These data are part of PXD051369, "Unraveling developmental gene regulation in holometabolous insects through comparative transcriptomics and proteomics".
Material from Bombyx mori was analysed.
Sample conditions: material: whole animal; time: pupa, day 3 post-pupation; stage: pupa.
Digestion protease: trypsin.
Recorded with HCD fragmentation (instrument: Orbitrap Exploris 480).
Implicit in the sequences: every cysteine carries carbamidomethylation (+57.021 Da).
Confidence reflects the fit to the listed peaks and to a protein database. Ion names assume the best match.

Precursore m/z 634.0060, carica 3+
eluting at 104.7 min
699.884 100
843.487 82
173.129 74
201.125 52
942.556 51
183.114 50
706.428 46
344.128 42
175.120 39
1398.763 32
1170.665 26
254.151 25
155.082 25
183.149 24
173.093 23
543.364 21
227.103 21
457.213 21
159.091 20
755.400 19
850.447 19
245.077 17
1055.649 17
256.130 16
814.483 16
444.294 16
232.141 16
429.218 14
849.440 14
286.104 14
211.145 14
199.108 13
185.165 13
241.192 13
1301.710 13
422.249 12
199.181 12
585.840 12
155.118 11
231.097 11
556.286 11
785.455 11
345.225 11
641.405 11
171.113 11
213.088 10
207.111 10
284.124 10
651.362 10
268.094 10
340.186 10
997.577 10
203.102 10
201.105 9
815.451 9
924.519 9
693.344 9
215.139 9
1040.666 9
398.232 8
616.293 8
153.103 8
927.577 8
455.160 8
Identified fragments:
- y1 +R, 175.12
- y2 +G, 232.14
- y3 +I, 345.23
- y4 +V, 444.29
- y5 +V, 543.36
- y6 +Y, 706.43
- y7 +H, 843.49
- y7^2, 422.25
- y8 +V, 942.56
- y9 +I, 1055.65
- y10 +D, 1170.67
- y10^2, 585.84
- y11 +M, 1301.71
- y11^2, 651.36
- y12 +P, 1398.76
- y12^2, 699.88
- y15^2 +ATE, 850.45
- b2 +VT, 201.13
- y13-H2O^2, 755.40
- b2-H2O, 183.11
- b3-H2O, 254.15
- a2, 173.13
- internal-TA-H2O, 155.08
- internal-IG, 171.11
- internal-TA, 173.09
- internal-EP-CO, 199.11
- internal-TE-CO, 203.10
- internal-TE-H2O, 213.09
- internal-EP, 227.10
- internal-TE, 231.10
- internal-PMD, 344.13
- internal-PMDI, 457.21
- internal-PMDIV, 556.29
- internal-PMDIVH, 693.34
Call: VTATEPMDIVHYVVIGR
Confidence: confident, 99%
Modified residues: none
Calculated mass: 1898.9924 Da
Matched intensity: 73%
Backbone bonds with an ion: 13 of 16
Protein match: TEP1-F (A0A8R2AHK5)
Measured neutral mass: 1898.996 Da